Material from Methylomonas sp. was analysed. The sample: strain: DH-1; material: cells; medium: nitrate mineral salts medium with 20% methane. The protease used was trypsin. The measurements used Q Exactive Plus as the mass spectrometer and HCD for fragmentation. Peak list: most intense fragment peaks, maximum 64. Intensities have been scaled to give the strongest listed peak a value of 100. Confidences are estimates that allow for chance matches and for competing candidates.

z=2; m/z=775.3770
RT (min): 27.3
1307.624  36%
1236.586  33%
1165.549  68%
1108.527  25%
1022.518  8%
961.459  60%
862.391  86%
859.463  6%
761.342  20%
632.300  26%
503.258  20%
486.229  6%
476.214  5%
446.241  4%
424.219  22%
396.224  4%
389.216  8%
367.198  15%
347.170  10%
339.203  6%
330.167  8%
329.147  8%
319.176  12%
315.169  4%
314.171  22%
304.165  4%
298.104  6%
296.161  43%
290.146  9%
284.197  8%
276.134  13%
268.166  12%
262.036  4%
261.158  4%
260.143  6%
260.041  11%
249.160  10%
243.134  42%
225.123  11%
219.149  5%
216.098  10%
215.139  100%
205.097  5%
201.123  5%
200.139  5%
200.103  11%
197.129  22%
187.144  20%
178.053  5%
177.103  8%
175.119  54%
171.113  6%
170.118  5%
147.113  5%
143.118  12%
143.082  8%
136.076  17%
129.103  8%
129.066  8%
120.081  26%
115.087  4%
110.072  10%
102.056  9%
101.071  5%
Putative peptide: EIAAGFVTEENVDR, firm, 99%
Theoretical neutral mass: 1548.7420 Da
Error: -1.6 ppm
Matched intensity: 78%
Cleavages seen: 12 of 13
Protein match: DNA-directed RNA polymerase subunit omega (rpoZ, A0A291IIE0)
Protein positions: 52-65
Residues whose order the peaks leave open: E1-I2
Fragment ions:
1307.624  36% [y12]
1236.586  33% [y11]
1165.549  68% [y10]
1108.527  25% [y9]
1022.518  8% [?]
961.459  60% [y8]
862.391  86% [y7]
859.463  6% [?]
761.342  20% [y6]
632.300  26% [y5]
503.258  20% [y4]
486.229  6% [y4-NH3]
476.214  5% [?]
446.241  4% [?]
424.219  22% [b5-H2O]
396.224  4% [?]
389.216  8% [y3]
367.198  15% [b4-H2O]
347.170  10% [internal AAGF]
339.203  6% [?]
330.167  8% [internal VTE]
329.147  8% [internal NVD]
319.176  12% [?]
315.169  4% [?]
314.171  22% [b3]
304.165  4% [internal GFV]
298.104  6% [?]
296.161  43% [b3-H2O]
290.146  9% [y2]
284.197  8% [?]
276.134  13% [internal AGF]
268.166  12% [?]
262.036  4% [?]
261.158  4% [?]
260.143  6% [?]
260.041  11% [?]
249.160  10% [?]
243.134  42% [b2]
225.123  11% [b2-H2O]
219.149  5% [?]
216.098  10% [?]
215.139  100% [a2]
205.097  5% [internal GF]
201.123  5% [internal VT]
200.139  5% [?]
200.103  11% [internal AAG]
197.129  22% [?]
187.144  20% [?]
178.053  5% [?]
177.103  8% [internal GF-CO]
175.119  54% [y1]
171.113  6% [?]
170.118  5% [?]
147.113  5% [?]
143.118  12% [?]
143.082  8% [internal AA]
136.076  17% [?]
129.103  8% [?]
129.066  8% [internal AG]
120.081  26% [immonium F]
115.087  4% [internal AA-CO]
110.072  10% [?]
102.056  9% [a1]
101.071  5% [internal AG-CO]